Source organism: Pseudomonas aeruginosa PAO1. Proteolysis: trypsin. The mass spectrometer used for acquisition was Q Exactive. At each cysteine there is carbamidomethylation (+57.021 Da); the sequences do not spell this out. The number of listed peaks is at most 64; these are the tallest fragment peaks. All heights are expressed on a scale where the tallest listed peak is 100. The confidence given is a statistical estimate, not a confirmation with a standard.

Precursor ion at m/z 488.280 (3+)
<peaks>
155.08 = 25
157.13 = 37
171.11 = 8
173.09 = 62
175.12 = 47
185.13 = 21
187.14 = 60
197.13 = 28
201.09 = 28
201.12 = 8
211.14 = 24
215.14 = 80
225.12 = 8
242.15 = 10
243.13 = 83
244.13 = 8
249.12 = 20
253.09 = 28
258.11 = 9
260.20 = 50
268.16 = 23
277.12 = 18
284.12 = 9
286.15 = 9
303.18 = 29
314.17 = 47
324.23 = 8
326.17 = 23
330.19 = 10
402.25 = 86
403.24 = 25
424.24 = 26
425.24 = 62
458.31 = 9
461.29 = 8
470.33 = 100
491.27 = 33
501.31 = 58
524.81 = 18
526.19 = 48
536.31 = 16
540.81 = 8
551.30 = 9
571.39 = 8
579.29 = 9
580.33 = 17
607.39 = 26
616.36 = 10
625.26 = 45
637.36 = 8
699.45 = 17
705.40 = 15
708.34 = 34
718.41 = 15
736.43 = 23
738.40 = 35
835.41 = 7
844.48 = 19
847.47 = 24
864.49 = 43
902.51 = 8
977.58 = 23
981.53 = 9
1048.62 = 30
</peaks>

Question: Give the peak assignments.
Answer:
* 260.20 = y2 +LK
* 187.14 = y3++ +L
* 470.33 = y4 +P
* 607.39 = y5 +H
* 736.43 = y6 +E
* 864.49 = y7 +Q
* 977.58 = y8 +L
* 1048.62 = y9 +A
* 524.81 = y9++
* 173.09 = b2 +AT
* 847.47 = y7-NH3
* 424.24 = y7-NH3++
* 580.33 = y10-H2O++
* 637.36 = y11-NH3++
* 155.08 = b2-H2O
* 268.16 = b3-H2O
* 314.17 = internal-LEA
* 324.23 = internal-PLL
* 461.29 = internal-HPLL

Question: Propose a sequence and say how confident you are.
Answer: ATLEALQEHPLLK (prob. 0.99)

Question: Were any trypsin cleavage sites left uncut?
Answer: None were missed.